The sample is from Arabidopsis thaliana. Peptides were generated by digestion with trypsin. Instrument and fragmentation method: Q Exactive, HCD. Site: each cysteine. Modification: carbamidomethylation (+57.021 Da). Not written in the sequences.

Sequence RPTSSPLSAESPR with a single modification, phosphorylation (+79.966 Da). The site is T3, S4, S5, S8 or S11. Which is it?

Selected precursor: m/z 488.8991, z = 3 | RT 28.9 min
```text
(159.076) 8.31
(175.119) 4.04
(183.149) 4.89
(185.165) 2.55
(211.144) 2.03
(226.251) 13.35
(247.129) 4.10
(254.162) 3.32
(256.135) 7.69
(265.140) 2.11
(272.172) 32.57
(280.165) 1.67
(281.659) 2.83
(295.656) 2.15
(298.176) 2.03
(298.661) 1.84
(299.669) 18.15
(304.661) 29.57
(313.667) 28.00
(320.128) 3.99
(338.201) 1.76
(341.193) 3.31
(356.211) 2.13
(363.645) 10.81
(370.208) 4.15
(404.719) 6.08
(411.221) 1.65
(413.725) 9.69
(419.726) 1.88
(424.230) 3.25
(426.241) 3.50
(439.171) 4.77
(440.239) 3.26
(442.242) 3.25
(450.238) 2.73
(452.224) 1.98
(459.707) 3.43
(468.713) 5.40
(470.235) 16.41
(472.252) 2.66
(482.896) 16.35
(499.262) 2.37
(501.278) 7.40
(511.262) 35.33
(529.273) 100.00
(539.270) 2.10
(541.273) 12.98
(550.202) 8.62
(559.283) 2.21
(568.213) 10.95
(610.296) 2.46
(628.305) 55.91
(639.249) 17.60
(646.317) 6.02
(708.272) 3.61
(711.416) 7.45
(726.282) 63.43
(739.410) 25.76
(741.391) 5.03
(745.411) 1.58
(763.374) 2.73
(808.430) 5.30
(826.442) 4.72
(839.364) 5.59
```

Site: S11. Peptide: RPTSSPLSAES[Phospho]PR. Checked against b8^2 at 413.725, y4 at 568.213 and y5 at 639.249: S11 fits, no fit for S8. A modification at S11 accounts for b6^2 at 313.667, b5 at 529.273 and y6 at 726.282, whereas one at S5 does not. With the modification on S11 there is a fit to b6^2 at 313.667, b5 at 529.273 and y6 at 726.282; with it on S4 there is not.

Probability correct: 0.99
Fragment annotation:
159.076 → internal SA
175.119 → y1
183.149 → internal PL-28
211.144 → internal PL
254.162 → b2
256.135 → b5-18^2
265.140 → b5^2
272.172 → y2
280.165 → internal SPL-18
298.176 → internal SPL
304.661 → b6-18^2
313.667 → b6^2
320.128 → y5^2
341.193 → y3-98
363.645 → y6^2
370.208 → b7^2
404.719 → b8-18^2
413.725 → b8^2
419.726 → y8-98^2
424.230 → b4-18
439.171 → y3
440.239 → b9-18^2
442.242 → b4
459.707 → y8-18^2
468.713 → y8^2
470.235 → y4-98
482.896 → prec-18^3
501.278 → a5
511.262 → b5-18
529.273 → b5
541.273 → y5-98
550.202 → y4-18
568.213 → y4
628.305 → y6-98
639.249 → y5
708.272 → y6-18
711.416 → a7
726.282 → y6
739.410 → b7
741.391 → y7-98
808.430 → b8-18
826.442 → b8
839.364 → y7